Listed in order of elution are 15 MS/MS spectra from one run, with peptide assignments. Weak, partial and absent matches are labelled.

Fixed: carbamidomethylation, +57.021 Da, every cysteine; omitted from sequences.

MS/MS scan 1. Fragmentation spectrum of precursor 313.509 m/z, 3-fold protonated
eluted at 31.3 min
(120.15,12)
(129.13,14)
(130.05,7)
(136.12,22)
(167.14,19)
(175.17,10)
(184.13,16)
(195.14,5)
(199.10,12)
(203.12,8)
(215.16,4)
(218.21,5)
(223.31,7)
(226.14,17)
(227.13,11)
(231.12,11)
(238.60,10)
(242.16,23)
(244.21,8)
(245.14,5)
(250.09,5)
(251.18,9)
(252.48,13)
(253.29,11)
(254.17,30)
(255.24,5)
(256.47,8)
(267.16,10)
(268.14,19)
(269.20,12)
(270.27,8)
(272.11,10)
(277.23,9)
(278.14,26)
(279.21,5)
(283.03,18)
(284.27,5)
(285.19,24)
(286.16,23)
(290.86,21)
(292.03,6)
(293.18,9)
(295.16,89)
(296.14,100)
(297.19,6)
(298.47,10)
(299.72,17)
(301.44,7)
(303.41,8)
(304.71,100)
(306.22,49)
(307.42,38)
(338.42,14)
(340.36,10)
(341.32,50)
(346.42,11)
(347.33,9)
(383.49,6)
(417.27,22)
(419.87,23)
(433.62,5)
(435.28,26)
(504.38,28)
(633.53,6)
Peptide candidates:
1. KLVYEMR, medium
What each peak is: y1+ (175.17), y2+ (306.22), y3+ (435.28), y3++ (218.21), y4++ (299.72), b2+ (242.16), b3+ (341.32), b4+ (504.38), b5+ (633.53), y3-H2O+ (417.27), Y immonium (136.12)

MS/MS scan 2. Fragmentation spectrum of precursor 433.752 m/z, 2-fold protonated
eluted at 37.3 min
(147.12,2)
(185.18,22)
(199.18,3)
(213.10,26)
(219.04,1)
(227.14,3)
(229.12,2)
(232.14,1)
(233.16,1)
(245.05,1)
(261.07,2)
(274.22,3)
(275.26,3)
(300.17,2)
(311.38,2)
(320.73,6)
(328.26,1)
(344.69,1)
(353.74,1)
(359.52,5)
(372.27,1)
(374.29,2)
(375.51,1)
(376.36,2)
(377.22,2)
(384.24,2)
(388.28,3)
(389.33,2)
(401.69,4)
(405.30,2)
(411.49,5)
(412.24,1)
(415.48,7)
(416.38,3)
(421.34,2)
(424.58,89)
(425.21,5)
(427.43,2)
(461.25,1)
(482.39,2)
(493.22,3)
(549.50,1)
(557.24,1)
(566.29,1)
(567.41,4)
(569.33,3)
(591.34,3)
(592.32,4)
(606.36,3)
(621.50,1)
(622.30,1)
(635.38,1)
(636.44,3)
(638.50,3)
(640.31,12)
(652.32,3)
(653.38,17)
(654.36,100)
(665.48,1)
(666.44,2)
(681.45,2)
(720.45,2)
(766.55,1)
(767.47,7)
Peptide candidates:
1. VIEYSKK, very low
What each peak is: y5+ (654.36), y6+ (767.47), y6++ (384.24), b2+ (213.10), b5+ (592.32), b6+ (720.45), y5-H2O+ (636.44), a2+ (185.18), parent-H2O++ (424.58)

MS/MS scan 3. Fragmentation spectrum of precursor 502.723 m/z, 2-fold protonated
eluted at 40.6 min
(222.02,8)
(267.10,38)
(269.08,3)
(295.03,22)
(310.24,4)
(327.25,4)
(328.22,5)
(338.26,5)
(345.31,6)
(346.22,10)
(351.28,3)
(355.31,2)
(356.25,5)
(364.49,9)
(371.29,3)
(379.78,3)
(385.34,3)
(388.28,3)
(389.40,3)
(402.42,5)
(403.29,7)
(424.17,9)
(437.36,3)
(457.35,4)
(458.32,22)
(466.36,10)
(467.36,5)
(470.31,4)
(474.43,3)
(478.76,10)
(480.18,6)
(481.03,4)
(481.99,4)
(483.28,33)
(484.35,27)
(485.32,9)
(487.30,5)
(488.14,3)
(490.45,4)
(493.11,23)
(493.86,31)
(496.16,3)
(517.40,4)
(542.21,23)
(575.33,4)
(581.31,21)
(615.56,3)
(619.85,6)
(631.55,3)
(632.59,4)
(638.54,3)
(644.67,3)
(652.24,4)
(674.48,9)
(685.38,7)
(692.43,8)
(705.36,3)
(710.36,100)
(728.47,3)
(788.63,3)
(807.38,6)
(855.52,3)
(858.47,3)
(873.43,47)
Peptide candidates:
1. MYETEGFK, fairly high
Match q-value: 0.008; Organism: Bacillus subtilis
What each peak is: y3+ (351.28), y4+ (480.18), y5+ (581.31), y6+ (710.36), y7+ (873.43), b2+ (295.03), b3+ (424.17), b7+ (858.47), y6-H2O+ (692.43), a2+ (267.10), parent-H2O++ (493.86)

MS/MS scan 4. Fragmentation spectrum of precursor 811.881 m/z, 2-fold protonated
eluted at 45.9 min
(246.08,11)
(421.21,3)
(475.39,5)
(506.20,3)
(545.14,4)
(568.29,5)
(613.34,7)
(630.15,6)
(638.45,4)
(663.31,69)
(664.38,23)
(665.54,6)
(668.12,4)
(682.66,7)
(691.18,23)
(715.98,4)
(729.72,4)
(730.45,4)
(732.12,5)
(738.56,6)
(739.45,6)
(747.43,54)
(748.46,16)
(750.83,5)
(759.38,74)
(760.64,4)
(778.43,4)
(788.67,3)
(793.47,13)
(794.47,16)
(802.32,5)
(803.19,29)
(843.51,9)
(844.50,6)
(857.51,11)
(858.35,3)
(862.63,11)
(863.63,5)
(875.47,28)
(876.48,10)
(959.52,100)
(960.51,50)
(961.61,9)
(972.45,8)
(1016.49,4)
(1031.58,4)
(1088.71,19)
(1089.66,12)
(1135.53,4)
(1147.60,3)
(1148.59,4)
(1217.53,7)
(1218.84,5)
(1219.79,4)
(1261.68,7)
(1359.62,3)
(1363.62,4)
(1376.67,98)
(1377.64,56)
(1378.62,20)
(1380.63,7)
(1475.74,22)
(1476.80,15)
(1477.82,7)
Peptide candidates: no peptide assigned

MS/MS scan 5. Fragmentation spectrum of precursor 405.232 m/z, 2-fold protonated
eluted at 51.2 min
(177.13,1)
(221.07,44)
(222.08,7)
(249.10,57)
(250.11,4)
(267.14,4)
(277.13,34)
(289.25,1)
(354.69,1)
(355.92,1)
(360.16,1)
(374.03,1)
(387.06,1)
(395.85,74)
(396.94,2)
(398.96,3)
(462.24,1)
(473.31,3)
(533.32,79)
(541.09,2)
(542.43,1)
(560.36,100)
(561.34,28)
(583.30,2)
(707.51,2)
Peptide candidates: no peptide assigned

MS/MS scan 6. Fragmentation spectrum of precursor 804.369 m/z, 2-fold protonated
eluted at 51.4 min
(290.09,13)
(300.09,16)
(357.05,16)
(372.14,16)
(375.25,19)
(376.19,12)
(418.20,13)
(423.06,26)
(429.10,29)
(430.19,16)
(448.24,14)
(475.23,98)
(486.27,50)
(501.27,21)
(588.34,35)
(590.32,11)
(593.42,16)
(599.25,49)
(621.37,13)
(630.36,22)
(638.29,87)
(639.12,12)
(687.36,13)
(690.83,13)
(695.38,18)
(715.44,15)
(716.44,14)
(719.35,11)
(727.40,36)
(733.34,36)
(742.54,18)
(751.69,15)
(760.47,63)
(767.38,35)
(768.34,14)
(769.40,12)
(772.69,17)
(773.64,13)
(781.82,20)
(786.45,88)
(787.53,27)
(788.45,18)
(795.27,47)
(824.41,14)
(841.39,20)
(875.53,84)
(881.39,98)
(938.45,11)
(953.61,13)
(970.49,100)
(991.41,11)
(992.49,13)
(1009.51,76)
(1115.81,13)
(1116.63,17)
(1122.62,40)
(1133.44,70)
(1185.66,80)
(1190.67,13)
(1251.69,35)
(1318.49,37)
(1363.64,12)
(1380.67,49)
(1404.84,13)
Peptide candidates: none found

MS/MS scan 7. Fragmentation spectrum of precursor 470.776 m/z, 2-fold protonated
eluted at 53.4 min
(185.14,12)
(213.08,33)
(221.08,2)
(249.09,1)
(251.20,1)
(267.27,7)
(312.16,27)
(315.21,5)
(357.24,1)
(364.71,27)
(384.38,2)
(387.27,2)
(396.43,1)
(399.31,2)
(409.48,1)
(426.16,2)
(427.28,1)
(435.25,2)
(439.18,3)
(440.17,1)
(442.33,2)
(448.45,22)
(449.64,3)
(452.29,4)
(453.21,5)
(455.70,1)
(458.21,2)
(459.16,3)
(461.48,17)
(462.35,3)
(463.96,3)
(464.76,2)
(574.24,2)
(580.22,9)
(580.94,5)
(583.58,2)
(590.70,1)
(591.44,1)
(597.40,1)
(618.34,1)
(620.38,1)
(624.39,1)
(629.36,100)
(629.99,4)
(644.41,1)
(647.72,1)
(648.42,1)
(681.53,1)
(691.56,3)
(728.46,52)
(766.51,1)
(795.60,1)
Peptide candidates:
1. LVVPEEVR, low
What each peak is: y5+ (629.36), y5++ (315.21), y6+ (728.46), y6++ (364.71), b2+ (213.08), b3+ (312.16), a2+ (185.14), parent-H2O++ (461.48)

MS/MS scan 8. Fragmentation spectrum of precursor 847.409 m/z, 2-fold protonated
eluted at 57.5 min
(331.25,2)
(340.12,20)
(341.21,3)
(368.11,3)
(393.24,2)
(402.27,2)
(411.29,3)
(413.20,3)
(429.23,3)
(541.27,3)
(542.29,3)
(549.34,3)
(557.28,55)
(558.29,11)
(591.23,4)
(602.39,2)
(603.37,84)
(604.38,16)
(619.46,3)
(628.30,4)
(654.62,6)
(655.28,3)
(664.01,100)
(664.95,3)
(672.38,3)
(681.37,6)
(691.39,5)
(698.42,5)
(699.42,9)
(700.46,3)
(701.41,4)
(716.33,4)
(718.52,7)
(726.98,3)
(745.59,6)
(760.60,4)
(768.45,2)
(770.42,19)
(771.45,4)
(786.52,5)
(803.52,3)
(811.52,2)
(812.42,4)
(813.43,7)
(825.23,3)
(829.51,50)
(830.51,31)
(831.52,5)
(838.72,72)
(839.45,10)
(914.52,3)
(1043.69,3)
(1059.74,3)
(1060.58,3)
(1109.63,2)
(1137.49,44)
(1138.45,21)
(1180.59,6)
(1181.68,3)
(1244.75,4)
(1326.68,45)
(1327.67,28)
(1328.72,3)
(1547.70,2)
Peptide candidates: not identified

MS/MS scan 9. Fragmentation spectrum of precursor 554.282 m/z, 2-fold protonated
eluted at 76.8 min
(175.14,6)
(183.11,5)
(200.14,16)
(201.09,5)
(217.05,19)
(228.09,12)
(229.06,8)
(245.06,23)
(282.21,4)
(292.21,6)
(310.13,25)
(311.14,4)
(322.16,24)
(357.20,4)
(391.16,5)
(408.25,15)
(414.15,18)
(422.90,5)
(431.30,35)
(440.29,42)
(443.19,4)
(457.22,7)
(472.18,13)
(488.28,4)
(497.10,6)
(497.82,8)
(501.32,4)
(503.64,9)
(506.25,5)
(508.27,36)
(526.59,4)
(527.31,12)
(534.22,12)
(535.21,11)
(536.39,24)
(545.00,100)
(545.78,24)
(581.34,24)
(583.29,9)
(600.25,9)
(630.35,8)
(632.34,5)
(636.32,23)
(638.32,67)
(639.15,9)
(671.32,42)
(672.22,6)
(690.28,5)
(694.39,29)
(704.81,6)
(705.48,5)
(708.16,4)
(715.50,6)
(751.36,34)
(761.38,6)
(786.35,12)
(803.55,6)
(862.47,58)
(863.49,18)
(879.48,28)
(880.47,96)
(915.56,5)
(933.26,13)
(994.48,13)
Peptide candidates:
1. NIWIYQDR, fairly high
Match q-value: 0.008; Organism: Bacillus subtilis
What each peak is: y1+ (175.14), y4+ (581.34), y5+ (694.39), y6+ (880.47), b2+ (228.09), b3+ (414.15), b4+ (527.31), b5+ (690.28), y4-H2O++ (282.21), b7-H2O+ (915.56), a2+ (200.14), parent-H2O++ (545.00)

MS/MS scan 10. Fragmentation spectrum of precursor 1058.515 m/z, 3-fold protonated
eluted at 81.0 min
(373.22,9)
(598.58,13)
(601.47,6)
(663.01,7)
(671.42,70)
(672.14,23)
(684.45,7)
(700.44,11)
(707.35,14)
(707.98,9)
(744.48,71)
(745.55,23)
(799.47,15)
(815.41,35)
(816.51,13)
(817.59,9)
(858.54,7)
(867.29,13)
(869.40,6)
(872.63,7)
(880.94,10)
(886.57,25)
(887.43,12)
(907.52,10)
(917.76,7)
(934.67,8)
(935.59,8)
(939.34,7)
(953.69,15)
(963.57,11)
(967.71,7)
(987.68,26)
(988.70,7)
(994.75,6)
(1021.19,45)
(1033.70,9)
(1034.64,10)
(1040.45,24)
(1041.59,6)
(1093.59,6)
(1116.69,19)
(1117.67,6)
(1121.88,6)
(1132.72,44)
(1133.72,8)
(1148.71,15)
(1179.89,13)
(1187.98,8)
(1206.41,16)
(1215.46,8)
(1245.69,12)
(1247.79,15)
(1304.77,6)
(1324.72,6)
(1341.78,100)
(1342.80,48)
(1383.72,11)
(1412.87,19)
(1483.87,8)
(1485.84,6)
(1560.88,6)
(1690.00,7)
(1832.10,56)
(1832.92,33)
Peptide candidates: none found

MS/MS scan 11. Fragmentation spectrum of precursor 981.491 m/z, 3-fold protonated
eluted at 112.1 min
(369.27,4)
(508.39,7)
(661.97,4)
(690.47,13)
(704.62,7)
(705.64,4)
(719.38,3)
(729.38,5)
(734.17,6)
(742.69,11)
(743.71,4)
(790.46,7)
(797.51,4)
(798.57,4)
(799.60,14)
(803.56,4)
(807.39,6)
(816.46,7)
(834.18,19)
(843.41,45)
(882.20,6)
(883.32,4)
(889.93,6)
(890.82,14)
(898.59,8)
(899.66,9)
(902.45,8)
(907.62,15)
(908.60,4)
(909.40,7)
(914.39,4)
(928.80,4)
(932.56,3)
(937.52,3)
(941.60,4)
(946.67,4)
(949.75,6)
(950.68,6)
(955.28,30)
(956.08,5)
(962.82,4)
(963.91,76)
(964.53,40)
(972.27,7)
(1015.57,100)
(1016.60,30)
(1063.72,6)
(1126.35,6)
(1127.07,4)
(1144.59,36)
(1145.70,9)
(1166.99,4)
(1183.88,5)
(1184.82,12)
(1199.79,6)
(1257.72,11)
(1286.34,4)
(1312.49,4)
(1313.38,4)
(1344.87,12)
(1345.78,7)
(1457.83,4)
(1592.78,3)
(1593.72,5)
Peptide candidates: none found

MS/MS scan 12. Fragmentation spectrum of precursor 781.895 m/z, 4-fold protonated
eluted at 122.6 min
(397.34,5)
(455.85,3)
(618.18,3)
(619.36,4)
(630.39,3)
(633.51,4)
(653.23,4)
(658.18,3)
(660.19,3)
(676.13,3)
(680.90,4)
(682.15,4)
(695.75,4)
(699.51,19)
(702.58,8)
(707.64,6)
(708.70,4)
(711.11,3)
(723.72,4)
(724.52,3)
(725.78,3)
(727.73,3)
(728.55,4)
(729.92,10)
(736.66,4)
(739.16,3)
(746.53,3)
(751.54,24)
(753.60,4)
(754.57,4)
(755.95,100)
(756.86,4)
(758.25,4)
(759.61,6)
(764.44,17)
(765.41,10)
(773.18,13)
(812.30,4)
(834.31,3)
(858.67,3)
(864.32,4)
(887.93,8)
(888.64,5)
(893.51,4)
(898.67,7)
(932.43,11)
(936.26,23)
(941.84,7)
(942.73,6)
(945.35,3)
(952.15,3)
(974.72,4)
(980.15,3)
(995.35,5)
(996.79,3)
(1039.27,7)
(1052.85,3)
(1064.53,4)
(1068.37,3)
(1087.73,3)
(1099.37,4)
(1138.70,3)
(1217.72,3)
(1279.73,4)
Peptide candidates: none found

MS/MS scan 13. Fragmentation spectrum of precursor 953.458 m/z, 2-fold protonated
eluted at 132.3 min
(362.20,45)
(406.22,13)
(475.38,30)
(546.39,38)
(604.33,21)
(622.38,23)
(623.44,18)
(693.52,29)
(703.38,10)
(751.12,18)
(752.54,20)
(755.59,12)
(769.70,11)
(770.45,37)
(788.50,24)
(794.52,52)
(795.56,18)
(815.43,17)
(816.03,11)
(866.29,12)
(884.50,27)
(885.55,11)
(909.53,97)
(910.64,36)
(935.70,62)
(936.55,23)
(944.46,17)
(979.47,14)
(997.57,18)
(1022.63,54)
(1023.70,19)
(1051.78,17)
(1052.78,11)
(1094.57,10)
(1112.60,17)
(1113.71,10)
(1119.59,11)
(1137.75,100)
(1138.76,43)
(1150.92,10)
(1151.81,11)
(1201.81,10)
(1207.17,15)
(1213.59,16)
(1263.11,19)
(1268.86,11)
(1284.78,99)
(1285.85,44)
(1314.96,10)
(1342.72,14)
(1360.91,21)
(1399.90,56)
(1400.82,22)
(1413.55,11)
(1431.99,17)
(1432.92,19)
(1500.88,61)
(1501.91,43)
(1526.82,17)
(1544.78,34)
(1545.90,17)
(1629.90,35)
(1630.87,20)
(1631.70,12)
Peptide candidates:
1. YLETDFDLDTFALSQK, high
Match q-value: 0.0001; Organism: Bacillus subtilis
What each peak is: y3+ (362.20), y4+ (475.38), y5+ (546.39), y6+ (693.52), y7+ (794.52), y8+ (909.53), y9+ (1022.63), y10+ (1137.75), y11+ (1284.78), y12+ (1399.90), y13+ (1500.88), y13++ (751.12), y14+ (1629.90), y14++ (815.43), b3+ (406.22), b5+ (622.38), b7+ (884.50), b8+ (997.57), b9+ (1112.60), b10+ (1213.59), b13+ (1544.78), b5-H2O+ (604.33), b8-H2O+ (979.47), b9-H2O+ (1094.57), b11-H2O+ (1342.72), b13-H2O+ (1526.82), parent-H2O++ (944.46), y7+ iso1 (795.56), b7+ iso1 (885.55), y8+ iso1 (910.64), y9+ iso1 (1023.70), b9+ iso1 (1113.71), y10+ iso1 (1138.76), y11+ iso1 (1285.85), y12+ iso1 (1400.82), y13+ iso1 (1501.91), b13+ iso1 (1545.90), y14+ iso1 (1630.87)

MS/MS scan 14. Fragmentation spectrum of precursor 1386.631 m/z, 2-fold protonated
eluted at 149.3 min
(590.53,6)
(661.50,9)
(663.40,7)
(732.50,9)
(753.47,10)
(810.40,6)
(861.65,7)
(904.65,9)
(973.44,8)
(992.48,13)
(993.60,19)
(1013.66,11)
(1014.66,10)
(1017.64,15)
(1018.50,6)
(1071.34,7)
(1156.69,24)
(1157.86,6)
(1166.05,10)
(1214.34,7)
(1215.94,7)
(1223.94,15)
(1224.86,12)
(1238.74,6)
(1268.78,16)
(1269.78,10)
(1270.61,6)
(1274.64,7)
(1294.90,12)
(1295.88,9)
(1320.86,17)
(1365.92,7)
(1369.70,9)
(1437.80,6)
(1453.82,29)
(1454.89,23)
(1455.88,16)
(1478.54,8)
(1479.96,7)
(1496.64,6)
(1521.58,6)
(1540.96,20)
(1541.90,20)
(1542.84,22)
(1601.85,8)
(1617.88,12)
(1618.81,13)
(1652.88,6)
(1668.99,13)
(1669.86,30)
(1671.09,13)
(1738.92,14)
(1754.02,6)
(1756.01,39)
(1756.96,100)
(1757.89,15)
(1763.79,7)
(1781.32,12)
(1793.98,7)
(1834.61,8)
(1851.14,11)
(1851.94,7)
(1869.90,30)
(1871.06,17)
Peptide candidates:
1. YFDEDAYLSQSGQLYMEAAAMALGK, high
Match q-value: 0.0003; Organism: Bacillus subtilis
What each peak is: y6+ (590.53), y7+ (661.50), y8+ (732.50), y9+ (861.65), y10+ (992.48), y12+ (1268.78), y14+ (1453.82), y15+ (1540.96), y16+ (1668.99), y17+ (1756.01), b7+ (904.65), b8+ (1017.64), b14+ (1617.88), y17-NH3+ (1738.92), y18-H2O+ (1851.14), b15-NH3+ (1763.79), b8+ iso1 (1018.50), y12+ iso1 (1269.78), y14+ iso1 (1454.89), y15+ iso1 (1541.90), b14+ iso1 (1618.81)

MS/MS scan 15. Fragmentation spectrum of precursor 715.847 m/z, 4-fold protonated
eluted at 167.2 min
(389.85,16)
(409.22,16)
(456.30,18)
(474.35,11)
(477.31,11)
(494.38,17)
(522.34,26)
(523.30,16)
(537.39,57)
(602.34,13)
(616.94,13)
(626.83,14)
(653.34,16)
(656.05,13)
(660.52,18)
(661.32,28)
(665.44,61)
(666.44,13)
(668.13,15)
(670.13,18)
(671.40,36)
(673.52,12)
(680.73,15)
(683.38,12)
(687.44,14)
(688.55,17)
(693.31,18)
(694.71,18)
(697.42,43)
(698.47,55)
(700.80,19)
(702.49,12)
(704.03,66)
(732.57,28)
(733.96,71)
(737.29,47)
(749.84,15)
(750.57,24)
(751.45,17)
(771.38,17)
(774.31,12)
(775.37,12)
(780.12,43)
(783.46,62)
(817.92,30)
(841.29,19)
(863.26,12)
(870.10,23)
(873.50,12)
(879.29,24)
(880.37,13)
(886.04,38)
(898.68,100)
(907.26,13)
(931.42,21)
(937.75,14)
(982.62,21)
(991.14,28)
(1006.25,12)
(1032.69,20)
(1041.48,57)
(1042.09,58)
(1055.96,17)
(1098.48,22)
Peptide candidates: no peptide assigned

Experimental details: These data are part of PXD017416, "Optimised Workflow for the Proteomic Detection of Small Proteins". The analysed material came from Bacillus subtilis subsp. subtilis str. 168. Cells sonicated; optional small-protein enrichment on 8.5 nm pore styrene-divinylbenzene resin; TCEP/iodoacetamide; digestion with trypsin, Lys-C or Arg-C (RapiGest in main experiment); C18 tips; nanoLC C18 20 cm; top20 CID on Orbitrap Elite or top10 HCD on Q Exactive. Proteins were cut into peptides with trypsin. Fragmentation type: CID. Expect fragment mass errors of up to 0.5 m/z.